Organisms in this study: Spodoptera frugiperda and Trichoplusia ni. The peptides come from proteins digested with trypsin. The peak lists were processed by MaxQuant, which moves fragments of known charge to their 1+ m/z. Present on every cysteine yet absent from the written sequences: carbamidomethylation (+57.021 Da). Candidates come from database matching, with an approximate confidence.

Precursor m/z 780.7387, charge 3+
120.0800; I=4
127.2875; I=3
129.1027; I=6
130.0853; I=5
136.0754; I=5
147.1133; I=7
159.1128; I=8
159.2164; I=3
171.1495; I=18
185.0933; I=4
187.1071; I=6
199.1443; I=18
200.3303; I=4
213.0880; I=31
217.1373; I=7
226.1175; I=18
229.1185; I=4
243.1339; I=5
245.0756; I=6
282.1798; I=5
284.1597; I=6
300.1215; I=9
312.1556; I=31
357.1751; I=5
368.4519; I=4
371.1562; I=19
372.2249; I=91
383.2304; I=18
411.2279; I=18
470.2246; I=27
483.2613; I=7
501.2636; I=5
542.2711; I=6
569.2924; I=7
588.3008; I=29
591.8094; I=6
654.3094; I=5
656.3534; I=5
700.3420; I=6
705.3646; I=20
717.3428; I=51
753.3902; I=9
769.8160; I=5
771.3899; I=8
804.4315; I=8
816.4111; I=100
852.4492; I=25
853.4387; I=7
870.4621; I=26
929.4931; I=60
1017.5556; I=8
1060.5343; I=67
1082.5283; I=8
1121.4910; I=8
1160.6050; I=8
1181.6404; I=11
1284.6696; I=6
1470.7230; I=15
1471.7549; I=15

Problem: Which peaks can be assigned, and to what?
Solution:
ion	m/z
y1-H2O	129.1027
y1-NH3	130.0853
y1	147.1133
a2	171.1495
internal-PS	185.0933
b2	199.1443
internal-PD	213.0880
internal-PQ	226.1175
internal-VE	229.1185
b3-H2O	282.1798
internal-PSD	300.1215
internal-VPD	312.1556
internal-PSDA	371.1562
y3	372.2249
b4-H2O	383.2304
internal-PSDAV	470.2246
y4-H2O	483.2613
y4	501.2636
y5	588.3008
b7	700.3420
y6	717.3428
b8	771.3899
y7	816.4111
b9-H2O	852.4492
b9	870.4621
y8	929.4931
y9	1060.5343
b11	1082.5283

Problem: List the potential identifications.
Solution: VVTTPSDAVPDVVMIVESEPQK (99%)

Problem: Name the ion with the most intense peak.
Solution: The peak at m/z 816.4111 is y7: the last 7 residues (VESEPQK), charge 1+.

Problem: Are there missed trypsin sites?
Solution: There are none.